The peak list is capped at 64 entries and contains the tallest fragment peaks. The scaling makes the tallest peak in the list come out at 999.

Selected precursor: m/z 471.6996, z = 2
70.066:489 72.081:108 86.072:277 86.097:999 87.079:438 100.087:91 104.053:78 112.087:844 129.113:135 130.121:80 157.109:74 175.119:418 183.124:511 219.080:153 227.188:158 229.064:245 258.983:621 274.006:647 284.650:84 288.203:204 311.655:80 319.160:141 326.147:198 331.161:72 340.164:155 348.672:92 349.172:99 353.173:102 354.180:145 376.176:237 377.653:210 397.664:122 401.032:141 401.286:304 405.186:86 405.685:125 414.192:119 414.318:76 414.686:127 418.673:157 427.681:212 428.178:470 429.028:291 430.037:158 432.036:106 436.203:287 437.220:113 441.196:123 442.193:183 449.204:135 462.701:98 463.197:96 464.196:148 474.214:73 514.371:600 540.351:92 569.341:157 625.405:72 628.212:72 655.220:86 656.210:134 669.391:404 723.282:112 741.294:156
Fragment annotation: 175.119 -> y1 | 288.203 -> y2 | 401.286 -> y3 | 514.371 -> y4 | 429.028 -> b3 | 157.109 -> y1-H2O | 229.064 -> b2-H2O | 219.080 -> a2 | 401.032 -> a3 | 86.097 -> immonium L/I | 104.053 -> immonium M | 112.087 -> immonium R-NH3 | 129.113 -> immonium R
Candidate sequences:
1. DMEIILR with an iron(III) ion in place of three protons (+52.911 Da) (unlocalised) [90%]
Protein match: C-phycocyanin beta subunit (cpcB, Q54714) | Position in protein: 85-91

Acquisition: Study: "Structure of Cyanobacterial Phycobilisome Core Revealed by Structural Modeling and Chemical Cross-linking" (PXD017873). Source species: Synechocystis sp. PCC 6803 substr. GT-S. Digestion enzyme: trypsin. The spectra were recorded on Q Exactive HF.